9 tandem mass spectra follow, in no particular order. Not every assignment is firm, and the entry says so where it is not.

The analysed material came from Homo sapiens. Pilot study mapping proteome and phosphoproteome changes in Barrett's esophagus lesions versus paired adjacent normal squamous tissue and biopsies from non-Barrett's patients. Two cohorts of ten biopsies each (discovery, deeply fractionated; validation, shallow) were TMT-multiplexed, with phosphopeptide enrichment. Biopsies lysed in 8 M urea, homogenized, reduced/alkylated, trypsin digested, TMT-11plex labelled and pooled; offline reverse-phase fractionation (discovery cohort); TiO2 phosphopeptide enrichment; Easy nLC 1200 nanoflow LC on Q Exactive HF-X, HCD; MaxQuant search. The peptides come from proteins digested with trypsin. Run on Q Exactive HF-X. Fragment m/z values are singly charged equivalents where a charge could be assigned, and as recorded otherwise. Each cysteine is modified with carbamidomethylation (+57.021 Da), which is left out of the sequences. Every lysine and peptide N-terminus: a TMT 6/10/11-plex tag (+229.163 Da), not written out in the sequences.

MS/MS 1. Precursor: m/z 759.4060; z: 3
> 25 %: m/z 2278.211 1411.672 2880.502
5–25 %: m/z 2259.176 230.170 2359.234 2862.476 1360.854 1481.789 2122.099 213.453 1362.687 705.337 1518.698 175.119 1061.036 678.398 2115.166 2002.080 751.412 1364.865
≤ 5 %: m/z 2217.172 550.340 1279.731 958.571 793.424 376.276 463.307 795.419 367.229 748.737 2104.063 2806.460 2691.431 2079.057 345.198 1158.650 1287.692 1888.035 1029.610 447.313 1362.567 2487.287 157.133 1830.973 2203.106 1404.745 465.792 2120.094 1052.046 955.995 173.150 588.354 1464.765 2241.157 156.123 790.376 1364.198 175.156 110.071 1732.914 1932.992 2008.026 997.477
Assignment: HIAEDSDRKYEEVAR
Confidence: good, 90%
Alternative assignments: -
Modified residues: only the fixed ones
Monoisotopic mass: 2275.1963 Da
Error: -0.0 ppm
Ions assigned: immonium H 110.071 | y1 175.119 | tag ion 230.170 | b1 367.229 | b5 795.419 | b7 997.477 | y8 1279.731 | y10-NH3 1464.765 | y10 1481.789

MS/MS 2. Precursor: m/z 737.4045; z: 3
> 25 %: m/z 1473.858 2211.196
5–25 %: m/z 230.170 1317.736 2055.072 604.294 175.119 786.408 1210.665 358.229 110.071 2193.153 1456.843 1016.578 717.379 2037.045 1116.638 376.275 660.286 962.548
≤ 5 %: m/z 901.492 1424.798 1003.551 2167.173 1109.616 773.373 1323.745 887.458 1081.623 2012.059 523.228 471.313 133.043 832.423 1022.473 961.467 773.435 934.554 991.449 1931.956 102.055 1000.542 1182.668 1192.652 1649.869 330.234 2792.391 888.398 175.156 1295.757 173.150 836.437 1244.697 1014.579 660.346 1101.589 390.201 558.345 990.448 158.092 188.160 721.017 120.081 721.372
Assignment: CKSQFTITPGSEQIR
Confidence: firm, 99%
Alternative assignments: -
Modified residues: only the fixed ones
Monoisotopic mass: 2209.1931 Da
Error: -0.6 ppm
Ions assigned: immonium E 102.055 | immonium F 120.081 | immonium C(cam) 133.043 | y1-NH3 158.092 | y1 175.119 | tag ion 230.170 | b1 390.201 | y7 786.408 | y8 887.458 | a4 934.554 | b4 962.548 | y9 1000.542 | a5 1081.623 | y10 1101.589 | b5 1109.616 | a6 1182.668 | b6-H2O 1192.652 | b6 1210.665 | a7 1295.757 | b7 1323.745 | b8 1424.798

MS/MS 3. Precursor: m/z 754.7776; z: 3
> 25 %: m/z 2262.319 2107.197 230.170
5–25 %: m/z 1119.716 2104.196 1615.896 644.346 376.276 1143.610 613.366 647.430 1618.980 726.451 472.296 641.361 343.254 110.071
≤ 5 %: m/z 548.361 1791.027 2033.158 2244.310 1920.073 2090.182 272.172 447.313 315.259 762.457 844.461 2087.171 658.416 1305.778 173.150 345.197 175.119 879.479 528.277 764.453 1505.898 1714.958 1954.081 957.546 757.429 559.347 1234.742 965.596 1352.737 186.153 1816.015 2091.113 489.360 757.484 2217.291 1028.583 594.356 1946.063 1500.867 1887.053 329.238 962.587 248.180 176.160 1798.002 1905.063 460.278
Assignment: LEGDLSLADKDVTAK
Confidence: firm, 99%
Alternative assignments: -
Modified residues: only the fixed ones
Monoisotopic mass: 2261.3087 Da
Error: +1.0 ppm
Ions assigned: tag ion 230.170 | a1 315.259 | b1 343.254 | y1 376.276 | y2 447.313 | b2 472.296 | y3 548.361 | b4 644.346 | y4 647.430 | b5 757.429 | y5 762.457 | b6 844.461 | b7 957.546 | b8 1028.583 | y6 1119.716 | b9 1143.610 | y7 1234.742 | y8 1305.778 | b10 1500.867 | y10 1505.898 | b11 1615.896 | y11 1618.980 | b12 1714.958 | y13 1791.027 | b13-H2O 1798.002 | b13 1816.015 | b14 1887.053 | y14 1920.073 | p 2262.319

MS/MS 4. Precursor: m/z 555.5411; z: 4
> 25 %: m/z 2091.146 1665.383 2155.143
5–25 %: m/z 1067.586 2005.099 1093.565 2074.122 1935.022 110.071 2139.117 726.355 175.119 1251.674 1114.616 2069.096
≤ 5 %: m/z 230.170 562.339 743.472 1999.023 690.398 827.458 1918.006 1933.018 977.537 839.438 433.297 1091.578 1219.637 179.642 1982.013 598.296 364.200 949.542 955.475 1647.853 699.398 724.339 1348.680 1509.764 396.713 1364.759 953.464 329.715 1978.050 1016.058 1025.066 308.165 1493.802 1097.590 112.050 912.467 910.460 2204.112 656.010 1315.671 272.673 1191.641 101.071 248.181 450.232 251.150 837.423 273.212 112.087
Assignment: RM[+15.9949]EELHNQEM[+15.9949]QKR
Confidence: tentative, 60%
Alternative assignments: -
Ions assigned: immonium Q 101.071 | immonium H 110.071 | immonium R-NH3 112.087 | y1 175.119 | tag ion 230.170 | y4-CH4SO 743.472 | b6-CH4SO 977.537 | b7-CH4SO 1091.578 | y7-CH4SO 1114.616 | b8-CH4SO 1219.637 | y8-CH4SO 1251.674 | y8 1315.671 | b9-CH4SO 1348.680 | y9-CH4SO 1364.759 | y10-CH4SO 1493.802

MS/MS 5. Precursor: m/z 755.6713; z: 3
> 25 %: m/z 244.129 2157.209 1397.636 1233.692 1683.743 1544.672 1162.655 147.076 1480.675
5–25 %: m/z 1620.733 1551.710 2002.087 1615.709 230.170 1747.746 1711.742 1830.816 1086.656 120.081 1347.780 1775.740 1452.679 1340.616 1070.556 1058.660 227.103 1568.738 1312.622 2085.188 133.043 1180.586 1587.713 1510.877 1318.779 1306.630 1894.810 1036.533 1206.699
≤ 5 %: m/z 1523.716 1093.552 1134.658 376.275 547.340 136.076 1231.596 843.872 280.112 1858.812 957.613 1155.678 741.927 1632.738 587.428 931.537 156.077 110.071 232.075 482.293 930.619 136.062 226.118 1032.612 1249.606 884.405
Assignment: KCCEGSCGM[+15.9949]ACFVPQ
Confidence: firm, 99%
Alternative assignments: -
Modified residues: oxidation on M9
Monoisotopic mass: 2263.9922 Da
Error: -0.1 ppm
Ions assigned: immonium F 120.081 | immonium C(cam) 133.043 | y1 147.076 | y2-H2O 226.118 | y2-NH3 227.103 | tag ion 230.170 | y2 244.129 | b1 587.428 | b4 1036.533 | b5 1093.552 | b6 1180.586 | a7 1312.622 | b7 1340.616 | b8 1397.636 | b9-CH4SO 1480.675 | b9 1544.672 | b10-CH4SO 1551.710 | a10 1587.713 | b10 1615.709 | b11-CH4SO 1711.742 | a11 1747.746 | b11 1775.740 | b12-CH4SO 1858.812

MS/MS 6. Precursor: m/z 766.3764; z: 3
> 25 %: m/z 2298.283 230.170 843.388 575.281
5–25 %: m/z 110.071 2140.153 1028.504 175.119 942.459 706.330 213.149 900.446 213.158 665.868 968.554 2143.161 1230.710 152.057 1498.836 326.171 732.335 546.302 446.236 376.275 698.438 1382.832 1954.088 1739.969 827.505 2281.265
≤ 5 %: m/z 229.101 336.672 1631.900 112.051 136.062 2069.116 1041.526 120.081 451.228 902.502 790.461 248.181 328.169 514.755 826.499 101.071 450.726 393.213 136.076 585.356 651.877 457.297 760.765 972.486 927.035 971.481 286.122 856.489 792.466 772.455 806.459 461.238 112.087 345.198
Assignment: ACNPLDAGPMVVHCSAGVGR
Confidence: firm, 99%
Alternative assignments: -
Modified residues: only the fixed ones
Monoisotopic mass: 2296.1078 Da
Error: -0.2 ppm
Ions assigned: immonium H 110.071 | immonium R-NH3 112.087 | y1 175.119 | tag ion 230.170 | GPM internal 286.122 | PLD internal 326.171 | PMV internal 328.169 | b2 461.238 | y6 546.302 | b3 575.281 | y7 706.330 | y8 843.388 | b6 900.446 | y9 942.459 | b7 971.481 | b7 13C 972.486 | b8 1028.504 | y10 1041.526

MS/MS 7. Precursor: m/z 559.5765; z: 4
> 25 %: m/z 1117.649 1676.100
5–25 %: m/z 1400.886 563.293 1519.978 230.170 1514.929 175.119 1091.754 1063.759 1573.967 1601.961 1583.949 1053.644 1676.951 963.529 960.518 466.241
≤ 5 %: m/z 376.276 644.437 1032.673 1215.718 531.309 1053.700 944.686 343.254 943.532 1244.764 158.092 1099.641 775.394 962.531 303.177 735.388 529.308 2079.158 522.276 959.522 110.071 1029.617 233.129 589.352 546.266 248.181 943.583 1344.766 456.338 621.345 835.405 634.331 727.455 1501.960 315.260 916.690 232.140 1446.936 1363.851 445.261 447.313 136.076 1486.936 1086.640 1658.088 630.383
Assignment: KKFPPDNSAPYGAR
Confidence: firm, 99%
Alternative assignments: -
Modified residues: only the fixed ones
Monoisotopic mass: 2234.2780 Da
Error: -0.5 ppm
Ions assigned: immonium Y 136.076 | y1-NH3 158.092 | y1 175.119 | tag ion 230.170 | y3 303.177 | y4 466.241 | y5-NH3 546.266 | y5 563.293 | y6 634.331 | y8 835.405 | a2 916.690 | b2 944.686 | a3 1063.759 | b3 1091.754 | b6 1400.886 | a7 1486.936 | b7 1514.929 | a8 1573.967 | b8-H2O 1583.949 | b8 1601.961

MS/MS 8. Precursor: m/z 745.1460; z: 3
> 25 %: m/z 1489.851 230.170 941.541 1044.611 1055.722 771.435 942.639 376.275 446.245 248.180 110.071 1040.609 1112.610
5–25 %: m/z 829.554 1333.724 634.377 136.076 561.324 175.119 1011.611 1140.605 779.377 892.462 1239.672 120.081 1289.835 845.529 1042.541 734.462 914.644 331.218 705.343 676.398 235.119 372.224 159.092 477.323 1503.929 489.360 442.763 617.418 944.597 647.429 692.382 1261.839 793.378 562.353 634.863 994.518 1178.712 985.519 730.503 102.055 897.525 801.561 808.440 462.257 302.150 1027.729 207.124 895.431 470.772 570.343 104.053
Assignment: EKLILPHVDIQLK
Confidence: firm, 99%
Alternative assignments: -
Modified residues: only the fixed ones
Monoisotopic mass: 2232.4178 Da
Error: -0.7 ppm
Ions assigned: immonium E 102.055 | immonium H 110.071 | tag ion 230.170 | a1 331.218 | y1 376.275 | y2 489.360 | y3 617.418 | y4 730.503 | a3 801.561 | b3 829.554 | y5 845.529 | a4 914.644 | b4 942.639 | y6 944.597 | a5 1027.729 | b5 1055.722 | y8 1178.712 | a7 1261.839 | b7 1289.835 | b9 1503.929

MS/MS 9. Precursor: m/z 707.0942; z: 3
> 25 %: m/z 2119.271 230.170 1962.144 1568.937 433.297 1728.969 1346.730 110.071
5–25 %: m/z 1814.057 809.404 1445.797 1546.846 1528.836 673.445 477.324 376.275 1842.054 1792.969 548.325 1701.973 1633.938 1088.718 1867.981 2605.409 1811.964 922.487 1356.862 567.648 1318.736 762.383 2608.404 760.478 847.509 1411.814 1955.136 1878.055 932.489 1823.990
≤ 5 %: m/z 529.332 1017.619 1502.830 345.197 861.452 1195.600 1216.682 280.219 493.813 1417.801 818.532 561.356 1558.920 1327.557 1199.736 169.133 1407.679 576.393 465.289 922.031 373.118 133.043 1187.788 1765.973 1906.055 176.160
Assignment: DTSASAVAVGLKQGK
Confidence: good, 90%
Alternative assignments: -
Modified residues: only the fixed ones
Monoisotopic mass: 2118.2617 Da
Error: -0.4 ppm
Ions assigned: tag ion 230.170 | b1 345.197 | y1 376.275 | y2 433.297 | y3 561.356 | b6 762.383 | b7 861.452 | b8 932.489 | y6 1088.718 | y7 1187.788 | b12 1558.920 | p 2119.271